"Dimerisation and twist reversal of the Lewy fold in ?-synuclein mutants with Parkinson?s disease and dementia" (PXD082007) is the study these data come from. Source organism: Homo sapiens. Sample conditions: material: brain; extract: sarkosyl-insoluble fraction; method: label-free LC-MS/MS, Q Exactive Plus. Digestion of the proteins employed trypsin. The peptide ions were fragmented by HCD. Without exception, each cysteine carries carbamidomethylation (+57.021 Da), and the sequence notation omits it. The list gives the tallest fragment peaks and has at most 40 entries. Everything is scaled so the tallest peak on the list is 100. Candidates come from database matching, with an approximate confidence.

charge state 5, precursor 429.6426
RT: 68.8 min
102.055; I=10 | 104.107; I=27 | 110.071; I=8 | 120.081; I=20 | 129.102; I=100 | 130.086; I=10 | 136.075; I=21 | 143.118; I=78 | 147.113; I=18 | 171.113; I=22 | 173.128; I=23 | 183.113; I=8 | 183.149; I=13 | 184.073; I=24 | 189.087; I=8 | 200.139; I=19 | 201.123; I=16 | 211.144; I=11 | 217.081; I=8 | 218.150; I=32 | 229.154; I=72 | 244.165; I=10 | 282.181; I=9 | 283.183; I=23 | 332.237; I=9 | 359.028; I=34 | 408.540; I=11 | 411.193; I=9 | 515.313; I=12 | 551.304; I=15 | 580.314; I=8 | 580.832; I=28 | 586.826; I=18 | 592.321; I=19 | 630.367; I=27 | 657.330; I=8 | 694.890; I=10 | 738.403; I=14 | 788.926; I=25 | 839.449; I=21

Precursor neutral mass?
2143.177 Da, from (m/z − 1.00728) × 5.

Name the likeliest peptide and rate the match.
GLAKPTTSEVMLERQRSLK
Posterior probability: 0.99

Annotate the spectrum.
immonium E: 102.06
y1-H2O: 129.10
y1-NH3: 130.09
a2: 143.12
y1: 147.11
b2: 171.11
y8 2+: 515.31
y9 2+: 580.83
y15 3+: 592.32
y10 2+: 630.37
y11 2+: 694.89
y12 2+: 738.40
y13 2+: 788.93
y14 2+: 839.45

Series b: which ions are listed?
b2.

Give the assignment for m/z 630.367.
m/z 630.367 = y10 2+; the last 10 residues (VMLERQRSLK), charge 2+.